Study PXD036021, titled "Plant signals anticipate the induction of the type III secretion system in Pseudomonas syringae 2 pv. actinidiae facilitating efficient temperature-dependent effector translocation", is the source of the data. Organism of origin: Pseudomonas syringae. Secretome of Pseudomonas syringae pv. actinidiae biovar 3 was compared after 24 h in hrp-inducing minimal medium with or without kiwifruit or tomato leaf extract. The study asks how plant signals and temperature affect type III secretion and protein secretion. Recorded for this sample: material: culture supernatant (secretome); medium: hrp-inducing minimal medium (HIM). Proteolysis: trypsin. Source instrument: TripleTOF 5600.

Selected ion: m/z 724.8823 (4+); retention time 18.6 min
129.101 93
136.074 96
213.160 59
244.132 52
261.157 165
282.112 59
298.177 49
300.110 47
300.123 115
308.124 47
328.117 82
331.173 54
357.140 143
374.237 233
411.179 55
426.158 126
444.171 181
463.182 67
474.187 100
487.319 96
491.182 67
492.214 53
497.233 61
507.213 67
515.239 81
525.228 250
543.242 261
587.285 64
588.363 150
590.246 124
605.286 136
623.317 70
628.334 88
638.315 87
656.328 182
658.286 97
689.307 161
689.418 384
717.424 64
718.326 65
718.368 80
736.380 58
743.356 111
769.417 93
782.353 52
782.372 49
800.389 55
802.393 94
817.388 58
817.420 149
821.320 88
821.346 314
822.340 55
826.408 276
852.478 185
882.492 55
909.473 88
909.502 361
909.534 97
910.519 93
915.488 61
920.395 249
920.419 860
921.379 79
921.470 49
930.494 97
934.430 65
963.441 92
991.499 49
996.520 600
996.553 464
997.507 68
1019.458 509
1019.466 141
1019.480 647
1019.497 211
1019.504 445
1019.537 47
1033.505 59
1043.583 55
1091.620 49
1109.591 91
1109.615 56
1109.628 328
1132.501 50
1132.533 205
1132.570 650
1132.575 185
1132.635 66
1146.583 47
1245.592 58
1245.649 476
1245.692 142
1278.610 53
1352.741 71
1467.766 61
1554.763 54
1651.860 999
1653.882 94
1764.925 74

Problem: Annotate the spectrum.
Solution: 261.157 y(2) +NK | 374.237 y(3) +I | 487.319 y(4) +I | 588.363 y(5) +T | 689.418 y(6) +T | 852.478 y(7) +Y | 909.502 y(8) +G | 996.520 y(9) +S | 1109.615 y(10) +I | 1352.741 y(13) +GSV | 1467.766 y(14) +D | 1651.860 y(16) +PS | 1764.925 y(17) +I | 331.173 b(3) +MAK | 658.286 b(6) +PDD | 821.346 b(7) +Y | 411.179 b(7)++ | 920.419 b(8) +V | 1019.480 b(9) +V | 1132.570 b(10) +L | 1245.649 b(11) +I | 129.101 y(1)-H2O | 244.132 y(2)-NH3 | 1091.620 y(10)-H2O | 817.420 y(16)-H2O++ | 930.494 y(18)-H2O++ | 213.160 internal-VL | 298.177 internal-IPS | 308.124 internal-SGY | 357.140 internal-PSDG | 444.171 internal-PSDGS | 543.242 internal-PSDGSV | 590.246 internal-PDDYV | 689.307 internal-PDDYVV | 136.074 immonium Y

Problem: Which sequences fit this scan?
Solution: MAKPDDYVVLIPSDGSVISGYTTIINK 99%

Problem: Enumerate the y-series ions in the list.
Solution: y2, y3, y4, y5, y6, y7, y8, y9, y10, y13, y14, y16 and y17.

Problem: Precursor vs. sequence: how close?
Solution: The computed m/z is 724.8808; the error is therefore +2.1 ppm.

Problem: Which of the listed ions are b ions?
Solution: b3, b6, b7, b8, b9, b10 and b11.

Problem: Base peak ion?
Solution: That's y(16) at m/z 1651.860, in other words the last 16 residues (PSDGSVISGYTTIINK), charge 1+.